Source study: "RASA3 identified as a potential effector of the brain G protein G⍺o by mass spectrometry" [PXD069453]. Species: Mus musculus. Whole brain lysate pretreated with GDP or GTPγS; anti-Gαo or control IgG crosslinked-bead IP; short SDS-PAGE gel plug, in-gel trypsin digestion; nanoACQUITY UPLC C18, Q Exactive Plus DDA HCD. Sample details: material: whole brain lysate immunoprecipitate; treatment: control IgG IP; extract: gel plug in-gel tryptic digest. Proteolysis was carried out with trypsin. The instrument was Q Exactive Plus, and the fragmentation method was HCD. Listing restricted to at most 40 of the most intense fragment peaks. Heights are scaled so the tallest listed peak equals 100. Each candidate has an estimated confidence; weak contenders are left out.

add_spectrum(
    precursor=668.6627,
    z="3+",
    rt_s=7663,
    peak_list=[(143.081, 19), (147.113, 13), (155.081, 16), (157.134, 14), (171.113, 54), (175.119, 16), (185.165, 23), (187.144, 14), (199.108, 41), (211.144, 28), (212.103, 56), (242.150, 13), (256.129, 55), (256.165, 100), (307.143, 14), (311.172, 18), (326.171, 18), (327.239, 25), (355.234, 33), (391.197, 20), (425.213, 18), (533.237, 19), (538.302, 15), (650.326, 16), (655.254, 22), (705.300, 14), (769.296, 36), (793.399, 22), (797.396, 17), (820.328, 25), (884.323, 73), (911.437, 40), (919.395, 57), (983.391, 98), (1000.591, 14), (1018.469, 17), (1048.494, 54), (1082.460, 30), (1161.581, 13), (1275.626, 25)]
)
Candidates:
1. (+26)-TAGYPNVNIHNFTTSWR 80%
2. none of these 20%
Neutral mass: 2002.966 Da
Peaks accounted for: 171.113 (a2+); 175.119 (y1+); 199.108 (b2+); 256.129 (b3+); 311.172 (internal-PNV); 425.213 (internal-PNVN); 538.302 (internal-PNVNI); 650.326 (y5+); 793.399 (y13++); 797.396 (y6+); 911.437 (y7+); 1048.494 (y8+); 1161.581 (y9+); 1275.626 (y10+)